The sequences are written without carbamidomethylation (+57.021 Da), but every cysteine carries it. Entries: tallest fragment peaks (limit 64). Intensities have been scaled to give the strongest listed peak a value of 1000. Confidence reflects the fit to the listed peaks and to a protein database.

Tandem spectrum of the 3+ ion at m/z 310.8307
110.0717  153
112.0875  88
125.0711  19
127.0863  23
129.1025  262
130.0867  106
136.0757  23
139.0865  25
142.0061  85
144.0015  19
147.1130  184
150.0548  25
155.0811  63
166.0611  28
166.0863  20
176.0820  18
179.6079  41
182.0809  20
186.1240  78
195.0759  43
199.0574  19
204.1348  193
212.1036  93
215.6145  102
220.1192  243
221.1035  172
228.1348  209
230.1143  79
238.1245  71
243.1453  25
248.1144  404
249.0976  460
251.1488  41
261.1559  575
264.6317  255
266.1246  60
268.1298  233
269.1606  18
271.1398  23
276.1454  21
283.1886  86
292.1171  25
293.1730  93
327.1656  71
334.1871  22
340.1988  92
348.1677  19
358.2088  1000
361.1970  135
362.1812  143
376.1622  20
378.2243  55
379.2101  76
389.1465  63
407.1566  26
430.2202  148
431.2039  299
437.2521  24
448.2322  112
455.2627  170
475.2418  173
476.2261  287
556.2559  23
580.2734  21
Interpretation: [-17.0265]-QHLNPPGGK
Estimated probability: 0.99
Also possible: none
Modified residues: cyclisation to pyroglutamate on the N-terminus
Calculated monoisotopic mass: 929.4719 Da
Mass error: -1.8 ppm
Bond coverage: 7 of 8
From protein: Jupiter microtubule associated homolog 2 (JPT2, Q9H910)
Taxon: Homo sapiens
Peak identities:
110.07  imm. H
127.09  PG-CO internal
129.10  y(1)-H2O
130.09  y(1)-NH3
147.11  y(1)
155.08  PG internal
179.61  y(4)^2
186.12  y(2)-H2O
204.13  y(2)
212.10  NP internal
221.10  a(2)
228.13  y(5)^2
243.15  y(3)-H2O
249.10  b(2)
251.15  HL internal
261.16  y(3)
334.19  a(3)
340.20  y(4)-H2O
358.21  y(4)
362.18  b(3)
448.23  a(4)
455.26  y(5)
476.23  b(4)
556.26  b(5)-NH3

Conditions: Biological source: Homo sapiens. Proteins were subjected to digestion with trypsin. MS2 fragmentation method: HCD.